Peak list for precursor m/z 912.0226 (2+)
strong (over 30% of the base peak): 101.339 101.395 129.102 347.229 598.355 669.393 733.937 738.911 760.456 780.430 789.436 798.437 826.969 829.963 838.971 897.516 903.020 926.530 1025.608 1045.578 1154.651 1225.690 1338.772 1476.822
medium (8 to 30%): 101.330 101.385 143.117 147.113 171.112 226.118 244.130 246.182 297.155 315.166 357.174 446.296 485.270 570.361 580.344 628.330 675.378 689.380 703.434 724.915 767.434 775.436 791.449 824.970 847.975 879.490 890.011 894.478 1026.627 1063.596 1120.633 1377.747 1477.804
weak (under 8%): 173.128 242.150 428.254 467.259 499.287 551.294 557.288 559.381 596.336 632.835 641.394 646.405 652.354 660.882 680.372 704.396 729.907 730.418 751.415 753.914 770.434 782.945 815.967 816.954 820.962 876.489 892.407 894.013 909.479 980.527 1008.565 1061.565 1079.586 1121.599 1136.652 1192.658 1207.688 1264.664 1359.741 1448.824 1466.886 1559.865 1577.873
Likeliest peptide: AVADKLAEKHGGSIVTVK (high)
PTMs: none
Cleavages seen: 15 of 17
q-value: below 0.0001
Protein's organism: Akkermansia muciniphila
Neutral mass: 1822.031 Da
Order taken from the database: A1-V2, G12-S13
Marked peaks: 897.516: y9; 838.971: b17²⁺; 903.020: prec-H2O²⁺; 1225.690: y12; 733.937: y14²⁺; 789.436: b16²⁺; 780.430: b8-H2O; 829.963: b17-H2O²⁺; 598.355: b6; 347.229: y3; 738.911: b15²⁺; 1025.608: y10; 760.456: y8; 798.437: b8; 1338.772: y13; 826.969: y16²⁺; 1476.822: b15; 1154.651: y11; 669.393: b7; 926.530: b9; 129.102: y1-H2O; 1045.578: b10-H2O; 446.296: y4; 689.380: b14²⁺; 791.449: y15²⁺; 485.270: b5; 580.344: b6-H2O; 357.174: b4; 171.112: b2; 147.113: y1; 1377.747: b14; 315.166: internal ADK; 143.117: a2; 1063.596: b10; 246.182: y2; 244.130: internal DK; 703.434: y7; 570.361: a6; 680.372: b14-H2O²⁺; 242.150: b3; 632.835: b13²⁺; 729.907: b15-H2O²⁺; 428.254: internal ADKL; 1577.873: b16; 1207.688: y12-H2O; 559.381: y5; 1264.664: b13; 1359.741: b14-H2O; 1559.865: b16-H2O; 467.259: b5-H2O; 660.882: y13-H2O²⁺; 641.394: a7; 782.945: y15-NH3²⁺; 1448.824: a15

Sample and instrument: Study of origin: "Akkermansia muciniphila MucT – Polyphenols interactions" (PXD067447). This sample is of Akkermansia muciniphila ATCC BAA-835 origin. Sample details: strain: MucT (ATCC BAA-835); material: cells; medium: basal medium; treatment: vehicle control; time: 21 h. Digestion of the proteins employed trypsin. Acquisition details: instrument Orbitrap Exploris 480, fragmentation HCD.